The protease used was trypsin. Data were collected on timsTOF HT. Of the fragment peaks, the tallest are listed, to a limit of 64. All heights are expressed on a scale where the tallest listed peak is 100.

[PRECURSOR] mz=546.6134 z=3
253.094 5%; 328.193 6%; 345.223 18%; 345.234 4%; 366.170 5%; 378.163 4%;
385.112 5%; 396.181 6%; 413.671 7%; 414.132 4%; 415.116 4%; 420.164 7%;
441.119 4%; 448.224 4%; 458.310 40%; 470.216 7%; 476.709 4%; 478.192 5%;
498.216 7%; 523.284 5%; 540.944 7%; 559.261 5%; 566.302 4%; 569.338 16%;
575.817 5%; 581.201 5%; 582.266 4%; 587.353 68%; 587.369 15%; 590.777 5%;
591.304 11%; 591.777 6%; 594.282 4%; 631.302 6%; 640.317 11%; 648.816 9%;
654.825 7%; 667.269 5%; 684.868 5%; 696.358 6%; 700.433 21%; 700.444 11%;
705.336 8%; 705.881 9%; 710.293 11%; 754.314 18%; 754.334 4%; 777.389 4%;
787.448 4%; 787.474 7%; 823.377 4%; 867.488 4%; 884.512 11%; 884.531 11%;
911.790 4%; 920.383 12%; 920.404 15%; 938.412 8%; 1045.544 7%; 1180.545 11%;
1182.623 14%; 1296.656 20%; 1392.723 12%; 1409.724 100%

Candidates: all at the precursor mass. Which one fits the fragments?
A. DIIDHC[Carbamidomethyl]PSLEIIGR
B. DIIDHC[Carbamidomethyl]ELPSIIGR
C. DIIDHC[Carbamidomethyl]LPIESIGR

Option A.

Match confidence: near certain, 99%
Annotated peaks:
* 345.22 = y(3)
* 458.31 = y(4)
* 587.35 = y(5)
* 700.43 = y(6)
* 787.47 = y(7)
* 884.51 = y(8)
* 591.30 = y(10)^2+
* 1296.66 = y(11)
* 648.82 = y(11)^2+
* 1409.72 = y(12)
* 594.28 = b(5)
* 754.31 = b(6)
* 938.41 = b(8)
* 1180.55 = b(10)
* 590.78 = b(10)^2+
* 328.19 = y(3)-NH3
* 569.34 = y(5)-H2O
* 867.49 = y(8)-NH3
* 640.32 = y(11)-NH3^2+
* 696.36 = y(12)-H2O^2+
* 920.38 = b(8)-H2O
* 540.94 = parent-NH3^3+
* 253.09 = internal DH